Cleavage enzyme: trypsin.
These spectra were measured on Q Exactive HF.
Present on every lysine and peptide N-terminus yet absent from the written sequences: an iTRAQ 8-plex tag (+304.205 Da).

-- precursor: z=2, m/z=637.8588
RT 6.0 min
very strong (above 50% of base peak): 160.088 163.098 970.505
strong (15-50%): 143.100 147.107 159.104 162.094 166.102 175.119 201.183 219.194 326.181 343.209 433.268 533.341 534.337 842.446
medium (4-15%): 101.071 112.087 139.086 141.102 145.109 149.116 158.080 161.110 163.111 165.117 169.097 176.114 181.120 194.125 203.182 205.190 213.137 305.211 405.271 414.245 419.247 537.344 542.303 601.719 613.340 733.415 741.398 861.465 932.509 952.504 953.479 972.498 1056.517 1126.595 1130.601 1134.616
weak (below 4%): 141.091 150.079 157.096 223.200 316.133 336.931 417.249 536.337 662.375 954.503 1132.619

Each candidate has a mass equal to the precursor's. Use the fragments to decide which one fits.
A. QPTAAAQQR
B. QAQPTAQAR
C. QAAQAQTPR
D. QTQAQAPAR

Best fit: D
Ion matches (b and y): 3 for A, 3 for B, 3 for C and 12 for D.

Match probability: 99%
Peak identities:
101.071 immonium Q
112.087 immonium R-NH3
175.119 y1
305.211 whole tag
326.181 y3-NH3
343.209 y3
405.271 a1
414.245 y4
433.268 b1
542.303 y5
613.340 y6
662.375 b3
733.415 b4
741.398 y7
842.446 y8
861.465 b5
932.509 b6